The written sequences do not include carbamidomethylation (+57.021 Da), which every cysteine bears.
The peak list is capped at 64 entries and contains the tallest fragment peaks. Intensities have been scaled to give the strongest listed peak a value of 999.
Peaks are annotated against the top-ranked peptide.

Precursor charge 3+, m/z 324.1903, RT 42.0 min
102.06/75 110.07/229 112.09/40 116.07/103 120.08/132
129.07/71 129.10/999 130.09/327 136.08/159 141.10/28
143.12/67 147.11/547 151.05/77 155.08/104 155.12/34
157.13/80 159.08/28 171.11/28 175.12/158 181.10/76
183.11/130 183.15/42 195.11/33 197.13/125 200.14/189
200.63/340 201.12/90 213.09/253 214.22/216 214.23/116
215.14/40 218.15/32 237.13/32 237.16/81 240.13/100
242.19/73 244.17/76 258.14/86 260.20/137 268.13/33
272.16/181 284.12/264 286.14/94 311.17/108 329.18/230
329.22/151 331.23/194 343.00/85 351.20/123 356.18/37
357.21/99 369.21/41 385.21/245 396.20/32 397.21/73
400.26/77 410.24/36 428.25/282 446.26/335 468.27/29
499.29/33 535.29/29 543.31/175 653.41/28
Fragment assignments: 147.11 is y1 +K | 260.20 is y2 +I | 331.23 is y3 +A | 446.26 is y4 +D | 543.31 is y5 +P | 272.16 is y5++ | 200.14 is b2 +AK | 329.18 is b3 +E | 428.25 is b4 +V | 129.10 is y1-H2O | 130.09 is y1-NH3 | 242.19 is y2-H2O | 183.11 is b2-NH3 | 311.17 is b3-H2O | 410.24 is b4-H2O | 400.26 is a4 | 284.12 is internal-PDA | 357.21 is internal-KEV | 397.21 is internal-PDAI | 102.06 is immonium E
Proposed sequence: AKEVPDAIK, 99%
Modifications: none
Precursor mass error: -0.4 ppm
Bonds covered: 7 of 8
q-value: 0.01

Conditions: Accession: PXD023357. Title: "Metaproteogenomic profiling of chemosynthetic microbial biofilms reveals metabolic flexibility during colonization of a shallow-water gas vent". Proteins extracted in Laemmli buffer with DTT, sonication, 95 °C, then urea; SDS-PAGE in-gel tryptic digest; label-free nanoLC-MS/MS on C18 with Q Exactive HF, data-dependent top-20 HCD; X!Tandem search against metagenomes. Experimental condition: organism: microbial mat metagenome (Epsilon- and Gammaproteobacteria); material: filamentous microbial biofilm; setting: shallow-water marine gas vent, about 3 m depth; extract: total protein, Laemmli buffer and urea, in-gel trypsin digest; method: label-free nanoLC-MS/MS, C18, Q Exactive HF, data-dependent acquisition. Digestion of the proteins employed trypsin.